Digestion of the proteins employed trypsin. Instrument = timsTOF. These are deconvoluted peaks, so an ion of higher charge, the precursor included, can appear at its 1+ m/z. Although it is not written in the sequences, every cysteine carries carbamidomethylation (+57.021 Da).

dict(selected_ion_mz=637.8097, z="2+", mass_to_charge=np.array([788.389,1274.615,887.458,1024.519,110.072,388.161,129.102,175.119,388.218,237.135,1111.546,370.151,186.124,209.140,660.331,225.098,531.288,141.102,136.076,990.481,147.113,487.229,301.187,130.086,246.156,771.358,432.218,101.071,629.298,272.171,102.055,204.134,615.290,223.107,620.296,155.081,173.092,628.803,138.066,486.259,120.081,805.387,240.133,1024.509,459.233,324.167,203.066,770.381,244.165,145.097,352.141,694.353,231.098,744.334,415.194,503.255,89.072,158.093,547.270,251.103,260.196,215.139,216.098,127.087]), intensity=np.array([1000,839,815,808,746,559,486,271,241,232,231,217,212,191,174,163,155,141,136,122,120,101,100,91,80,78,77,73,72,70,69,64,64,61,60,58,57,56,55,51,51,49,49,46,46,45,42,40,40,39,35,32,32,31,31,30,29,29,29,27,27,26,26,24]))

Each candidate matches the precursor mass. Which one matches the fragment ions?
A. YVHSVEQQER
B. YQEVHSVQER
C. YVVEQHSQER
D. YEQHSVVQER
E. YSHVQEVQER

Select E (YSHVQEVQER). Matched b and y ions stand at 5 for A, 5 for B, 3 for C, 5 for D and 13 for E.

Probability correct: 99%
Interpreted peaks:
101.071: immonium Q
102.055: immonium E
110.072: immonium H
136.076: immonium Y
158.093: y1-NH3
175.119: y1
209.140: int. HV-CO
223.107: a2
225.098: int. SH
237.135: int. HV
251.103: b2
324.167: int. SHV
370.151: b3-H2O
388.161: b3
415.194: y3-NH3
432.218: y3
459.233: a4
487.229: b4
531.288: y4
547.270: y9-H2O++
615.290: b5
628.803: precursor-H2O++
629.298: precursor-NH3++
660.331: y5
744.334: b6
770.381: y6-H2O
771.358: y6-NH3
788.389: y6
887.458: y7
1024.519: y8
1111.546: y9
1274.615: precursor